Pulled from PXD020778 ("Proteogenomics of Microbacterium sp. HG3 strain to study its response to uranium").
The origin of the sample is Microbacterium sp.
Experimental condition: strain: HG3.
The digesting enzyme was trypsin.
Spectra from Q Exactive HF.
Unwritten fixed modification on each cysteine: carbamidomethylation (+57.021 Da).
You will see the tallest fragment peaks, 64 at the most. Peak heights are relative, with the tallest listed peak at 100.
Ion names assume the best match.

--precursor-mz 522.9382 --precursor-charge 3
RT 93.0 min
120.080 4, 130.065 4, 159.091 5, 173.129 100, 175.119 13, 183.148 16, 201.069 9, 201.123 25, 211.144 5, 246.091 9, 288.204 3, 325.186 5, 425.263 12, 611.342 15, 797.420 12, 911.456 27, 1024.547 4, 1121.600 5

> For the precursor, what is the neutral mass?
Neutral mass: 1565.793 Da; formula: (m/z − 1.00728) × 3.

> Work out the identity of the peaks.
175.119 y1 +R, 288.204 y2 +L, 425.263 y3 +H, 611.342 y4 +W, 797.420 y5 +W, 911.456 y6 +N, 1024.547 y7 +L, 1121.600 y8 +P, 201.123 b2 +SL, 173.129 a2, 183.148 PL-CO internal, 211.144 PL internal, 246.091 MN internal, 325.186 NPL internal, 159.091 imm(W)

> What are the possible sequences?
SLMNPLNWWHLR
Match confidence: confident
Competing matches: none

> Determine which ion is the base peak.
The ion a2 accounts for m/z 173.129: the first 2 residues (SL), charge 1+, minus CO.